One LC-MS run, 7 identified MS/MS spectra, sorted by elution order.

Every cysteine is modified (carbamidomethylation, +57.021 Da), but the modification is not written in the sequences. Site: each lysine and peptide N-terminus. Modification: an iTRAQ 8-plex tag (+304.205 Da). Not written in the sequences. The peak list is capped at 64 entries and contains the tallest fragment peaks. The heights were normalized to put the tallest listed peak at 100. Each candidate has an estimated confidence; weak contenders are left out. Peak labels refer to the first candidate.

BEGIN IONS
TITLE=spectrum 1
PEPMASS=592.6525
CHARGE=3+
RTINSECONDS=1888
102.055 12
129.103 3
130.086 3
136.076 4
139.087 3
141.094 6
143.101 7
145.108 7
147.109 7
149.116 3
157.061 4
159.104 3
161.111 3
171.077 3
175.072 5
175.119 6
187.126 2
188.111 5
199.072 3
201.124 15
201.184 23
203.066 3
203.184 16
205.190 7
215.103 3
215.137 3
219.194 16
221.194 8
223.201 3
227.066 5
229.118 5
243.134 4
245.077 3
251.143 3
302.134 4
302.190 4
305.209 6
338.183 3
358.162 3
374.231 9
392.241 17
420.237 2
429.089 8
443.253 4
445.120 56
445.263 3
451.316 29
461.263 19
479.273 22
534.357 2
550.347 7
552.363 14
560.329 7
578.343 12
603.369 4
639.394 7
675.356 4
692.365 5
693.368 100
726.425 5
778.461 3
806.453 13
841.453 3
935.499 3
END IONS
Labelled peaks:
b_4: 693.368
y_1: 451.316
b_2: 479.273
b_2-H2O: 461.263
b_1: 392.241
internal DL-CO: 201.124
y_2: 552.363
b_5: 806.453
imm(E): 102.055
b_3: 578.343
y_3: 639.394
b_3-H2O: 560.329
a_3: 550.347
whole tag: 305.209
internal SS: 175.072
internal ED-H2O: 227.066
internal DL: 229.118
y_4: 726.425
internal LE: 243.134
b_4-H2O: 675.356
internal SVD: 302.134
internal SS-H2O: 157.061
y_5: 841.453
internal VD: 215.103
b_6: 935.499
internal LE-CO: 215.137
internal DS: 203.066
internal ED: 245.077
a_5: 778.461
internal DLE: 358.162
y_2-H2O: 534.357
Candidate: SSVDLEDSSTK - very strong, 99%
Molecular formula: C60[13C]14H126N18[15N]2O29
Monoisotopic mass: 1774.9410 Da
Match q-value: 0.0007

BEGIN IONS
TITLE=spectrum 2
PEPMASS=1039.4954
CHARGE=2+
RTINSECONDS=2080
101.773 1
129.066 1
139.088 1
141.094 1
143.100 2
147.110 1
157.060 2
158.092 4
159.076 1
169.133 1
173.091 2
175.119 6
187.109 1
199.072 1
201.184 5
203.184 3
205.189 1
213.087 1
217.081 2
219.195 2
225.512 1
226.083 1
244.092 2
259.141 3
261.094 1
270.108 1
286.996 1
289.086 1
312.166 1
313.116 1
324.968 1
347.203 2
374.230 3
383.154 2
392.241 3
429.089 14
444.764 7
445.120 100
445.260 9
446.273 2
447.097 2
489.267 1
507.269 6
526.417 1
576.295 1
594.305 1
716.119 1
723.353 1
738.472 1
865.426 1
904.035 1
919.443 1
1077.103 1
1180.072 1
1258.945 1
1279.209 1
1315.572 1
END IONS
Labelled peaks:
b_2: 507.269
y_1: 175.119
y_1-NH3: 158.092
b_1: 392.241
y_2-NH3: 259.141
y_3: 347.203
y_4: 446.273
b_2-H2O: 489.267
b_3: 594.305
b_3-H2O: 576.295
b_4: 723.353
y_9: 865.426
Candidate: SDSETM[+15.9949]IEASSSSVATR - strong, 90%
Molecular formula: C75[13C]7H140N23[15N]O36S
Monoisotopic mass: 2076.9788 Da
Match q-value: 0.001

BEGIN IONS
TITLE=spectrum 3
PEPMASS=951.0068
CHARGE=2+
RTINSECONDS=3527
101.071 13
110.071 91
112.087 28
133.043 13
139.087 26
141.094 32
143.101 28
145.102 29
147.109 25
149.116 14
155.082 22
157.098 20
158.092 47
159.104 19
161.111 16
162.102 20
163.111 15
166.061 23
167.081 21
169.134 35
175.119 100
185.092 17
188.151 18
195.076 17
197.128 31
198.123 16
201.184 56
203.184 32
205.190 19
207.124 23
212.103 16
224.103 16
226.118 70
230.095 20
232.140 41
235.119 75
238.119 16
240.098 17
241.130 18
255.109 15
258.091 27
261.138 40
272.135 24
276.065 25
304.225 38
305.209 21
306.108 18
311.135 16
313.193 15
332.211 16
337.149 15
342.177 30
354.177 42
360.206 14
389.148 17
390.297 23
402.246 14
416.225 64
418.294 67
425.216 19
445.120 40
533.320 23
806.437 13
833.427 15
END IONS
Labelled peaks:
y_1: 175.119
b_1: 418.294
y_1-NH3: 158.092
imm(R-NH3): 112.087
y_2-NH3: 272.135
a_1: 390.297
b_2: 533.320
whole tag: 305.209
b_5: 833.427
y_3: 402.246
imm(Q): 101.071
Candidate: LDGENPQQALEINR - strong, 90%
Molecular formula: C73[13C]7H133N24[15N]O28
Monoisotopic mass: 1899.9957 Da
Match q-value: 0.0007

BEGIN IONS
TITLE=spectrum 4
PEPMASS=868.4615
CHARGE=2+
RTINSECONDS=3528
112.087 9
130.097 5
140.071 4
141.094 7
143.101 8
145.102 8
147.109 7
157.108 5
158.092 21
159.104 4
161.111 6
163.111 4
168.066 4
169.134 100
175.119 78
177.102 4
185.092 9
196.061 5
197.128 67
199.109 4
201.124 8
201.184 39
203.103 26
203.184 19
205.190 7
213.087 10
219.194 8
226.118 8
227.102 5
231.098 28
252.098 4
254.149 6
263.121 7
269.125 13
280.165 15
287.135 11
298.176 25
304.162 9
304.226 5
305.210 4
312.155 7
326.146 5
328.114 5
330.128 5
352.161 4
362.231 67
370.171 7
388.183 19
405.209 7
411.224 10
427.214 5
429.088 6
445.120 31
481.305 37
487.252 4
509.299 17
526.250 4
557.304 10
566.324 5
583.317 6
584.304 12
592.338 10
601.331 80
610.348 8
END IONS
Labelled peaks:
y_5: 601.331
y_1: 175.119
b_1: 362.231
a_2: 481.305
internal TPV: 298.176
y_1-NH3: 158.092
y_3-NH3: 388.183
b_2: 509.299
internal TPV-H2O: 280.165
y_5-NH3: 584.304
y_2-NH3: 287.135
internal PVVD: 411.224
b_3-H2O: 592.338
imm(R-NH3): 112.087
y_2: 304.162
b_3: 610.348
y_3: 405.209
internal DPV: 312.155
y_5-H2O: 583.317
internal VDD: 330.128
internal PVTE: 427.214
internal DDP: 328.114
y_1-H2O: 157.108
whole tag: 305.210
internal PVVDD: 526.250
y_4-NH3: 487.252
Candidate: GFTPVVDDPVTER - very strong, 99%
Molecular formula: C70[13C]7H122N19[15N]O25
Monoisotopic mass: 1734.9095 Da
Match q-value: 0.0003

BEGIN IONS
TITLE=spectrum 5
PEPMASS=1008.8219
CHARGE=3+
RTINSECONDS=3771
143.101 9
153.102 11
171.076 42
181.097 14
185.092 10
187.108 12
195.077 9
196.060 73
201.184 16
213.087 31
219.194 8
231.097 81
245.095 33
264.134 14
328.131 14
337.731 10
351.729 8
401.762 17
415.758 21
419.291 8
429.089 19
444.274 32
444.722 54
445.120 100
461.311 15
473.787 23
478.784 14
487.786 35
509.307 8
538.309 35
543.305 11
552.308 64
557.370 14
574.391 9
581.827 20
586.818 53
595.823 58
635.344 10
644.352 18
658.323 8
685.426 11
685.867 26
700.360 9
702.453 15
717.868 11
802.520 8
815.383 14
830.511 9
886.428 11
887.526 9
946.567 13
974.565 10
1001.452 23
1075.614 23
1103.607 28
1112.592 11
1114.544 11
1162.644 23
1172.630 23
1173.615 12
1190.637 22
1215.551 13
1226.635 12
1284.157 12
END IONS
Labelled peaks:
y_2: 231.097
b_7 2+: 552.308
b_8 2+: 595.823
b_8-H2O 2+: 586.818
b_6 2+: 487.786
internal PM[+15.9949]: 245.095
b_5 2+: 444.274
y_2-H2O: 213.087
b_7: 1103.607
a_8: 1162.644
b_8-H2O: 1172.630
a_7: 1075.614
b_8: 1190.637
b_4 2+: 415.758
b_9 2+: 644.352
b_3: 702.453
b_1: 461.311
b_6-H2O 2+: 478.784
b_2-NH3: 557.370
a_6: 946.567
b_8-NH3: 1173.615
b_7-H2O 2+: 543.305
b_3-NH3: 685.426
b_10 2+: 717.868
internal SP: 185.092
b_6: 974.565
b_9-H2O 2+: 635.344
b_4: 830.511
b_5: 887.526
b_2: 574.391
a_4: 802.520
b_3 2+: 351.729
Candidate: RLQQGSESPM[+15.9949]M[+15.9949]IGELRSDLDDVDP - strong, 90%
Molecular formula: C117[13C]7H206N35[15N]O47S2
Monoisotopic mass: 3023.4483 Da
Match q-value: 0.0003

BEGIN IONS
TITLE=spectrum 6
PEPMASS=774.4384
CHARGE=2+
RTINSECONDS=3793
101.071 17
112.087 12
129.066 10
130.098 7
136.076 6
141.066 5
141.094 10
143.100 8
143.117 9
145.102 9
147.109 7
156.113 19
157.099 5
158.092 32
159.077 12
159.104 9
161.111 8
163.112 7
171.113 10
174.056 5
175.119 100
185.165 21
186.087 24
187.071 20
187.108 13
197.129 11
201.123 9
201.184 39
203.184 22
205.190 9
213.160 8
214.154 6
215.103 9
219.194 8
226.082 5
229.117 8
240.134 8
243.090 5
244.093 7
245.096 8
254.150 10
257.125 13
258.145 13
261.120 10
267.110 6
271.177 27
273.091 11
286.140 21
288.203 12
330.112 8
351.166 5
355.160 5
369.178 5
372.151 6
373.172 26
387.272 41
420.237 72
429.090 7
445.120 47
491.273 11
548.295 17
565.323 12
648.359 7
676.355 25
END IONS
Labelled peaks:
y_1: 175.119
b_1: 420.237
y_1-NH3: 158.092
y_2-NH3: 271.177
imm(Q): 101.071
b_2: 548.295
imm(R-NH3): 112.087
y_2: 288.203
Candidate: DQAAVTEQLLR - strong, 90%
Molecular formula: C59[13C]7H114N19[15N]O22
Monoisotopic mass: 1546.8622 Da
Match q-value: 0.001

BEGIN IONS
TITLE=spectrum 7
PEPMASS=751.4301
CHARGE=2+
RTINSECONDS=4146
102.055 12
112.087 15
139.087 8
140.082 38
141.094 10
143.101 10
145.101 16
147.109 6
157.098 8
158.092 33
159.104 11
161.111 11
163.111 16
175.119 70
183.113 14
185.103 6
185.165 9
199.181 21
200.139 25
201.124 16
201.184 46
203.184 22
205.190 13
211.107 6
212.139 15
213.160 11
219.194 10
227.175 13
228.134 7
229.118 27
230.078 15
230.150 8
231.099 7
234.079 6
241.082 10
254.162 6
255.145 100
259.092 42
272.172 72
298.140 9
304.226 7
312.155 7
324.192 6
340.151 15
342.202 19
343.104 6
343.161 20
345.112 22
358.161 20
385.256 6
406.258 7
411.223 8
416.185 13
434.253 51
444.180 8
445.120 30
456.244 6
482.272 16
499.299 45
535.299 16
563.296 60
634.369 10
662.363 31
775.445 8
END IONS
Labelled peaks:
y_2-NH3: 255.145
y_2: 272.172
y_1: 175.119
b_2: 563.296
b_1: 434.253
y_4: 499.299
y_1-NH3: 158.092
b_3: 662.363
internal EV: 229.118
internal NI-CO: 200.139
internal LL-CO: 199.181
internal LDN: 343.161
internal EVL: 342.202
internal EV-CO: 201.124
y_4-NH3: 482.272
a_2: 535.299
imm(R-NH3): 112.087
internal DN: 230.078
internal LL: 227.175
imm(E): 102.055
internal VL: 213.160
a_3: 634.369
internal VL-CO: 185.165
b_4: 775.445
internal NI: 228.134
a_1: 406.258
internal EV-H2O: 211.107
internal EVL-H2O: 324.192
y_3: 385.256
internal LLDN: 456.244
y_2-H2O: 254.162
Candidate: EEVLLDNIPR - very strong, 99%
Molecular formula: C59[13C]7H112N17[15N]O21
Monoisotopic mass: 1500.8455 Da
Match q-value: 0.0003

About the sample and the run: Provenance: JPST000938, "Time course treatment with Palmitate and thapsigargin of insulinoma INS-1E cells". The sample was taken from Rattus rattus. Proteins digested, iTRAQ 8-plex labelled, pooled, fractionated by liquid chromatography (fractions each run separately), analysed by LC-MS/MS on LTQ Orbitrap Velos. The sample: material: INS-1E insulinoma cells; strain: INS-1E. Protein digestion was performed with trypsin. Mass spectrometer LTQ Orbitrap Velos, fragmentation HCD.